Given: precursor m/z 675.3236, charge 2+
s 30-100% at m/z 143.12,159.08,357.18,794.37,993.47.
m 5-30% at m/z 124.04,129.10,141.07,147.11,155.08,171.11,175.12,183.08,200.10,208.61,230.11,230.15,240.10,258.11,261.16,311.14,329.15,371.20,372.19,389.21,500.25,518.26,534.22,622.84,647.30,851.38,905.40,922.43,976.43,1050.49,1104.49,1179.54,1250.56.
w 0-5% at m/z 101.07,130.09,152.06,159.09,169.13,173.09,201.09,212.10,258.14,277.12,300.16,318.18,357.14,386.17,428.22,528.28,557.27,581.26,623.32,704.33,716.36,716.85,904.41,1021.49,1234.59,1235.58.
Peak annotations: {"y8": 993.47, "b3": 357.18, "a2": 143.12, "y6": 794.37, "int. AE[Carbamidomethyl]": 258.11, "b2": 171.11, "y1-H2O": 129.10, "y7": 922.43, "y9": 1179.54, "int. AE[Carbamidomethyl]-CO": 230.11, "y5": 647.30, "y4": 518.26, "y7-NH3": 905.40, "y2": 261.16, "int. AE[Carbamidomethyl]A-H2O": 311.14, "y3-NH3": 372.19, "y10": 1250.56, "y1": 147.11, "int. AE[Carbamidomethyl]A": 329.15, "y4-H2O": 500.25, "y3": 389.21, "y3-H2O": 371.20, "int. AE[Carbamidomethyl]-H2O": 240.10, "int. AQ": 200.10, "int. QFEE": 534.22, "y8-NH3": 976.43, "y9-H2O 2+": 581.26, "y1-NH3": 130.09, "imm. Q": 101.07, "int. FE": 277.12, "b4": 428.22, "int. E[Carbamidomethyl]AQ": 386.17, "y7-H2O": 904.41}
Top candidate: VAE[Carbamidomethyl]AQFEEQNK 0.75; else anything else 0.25

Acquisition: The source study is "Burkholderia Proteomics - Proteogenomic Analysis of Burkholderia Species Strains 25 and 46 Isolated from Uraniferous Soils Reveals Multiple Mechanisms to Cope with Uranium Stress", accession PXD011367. Origin (species): Burkholderia sp. H5.7(2011). Sample details: strain: SRS-46; genome: SAMN08567954; material: cells; treatment: uranyl nitrate; dose: 1000 µM uranium; time: 1 day; medium: 4 M medium with 0.04% yeast extract. Digestion: trypsin. Acquired on Q Exactive.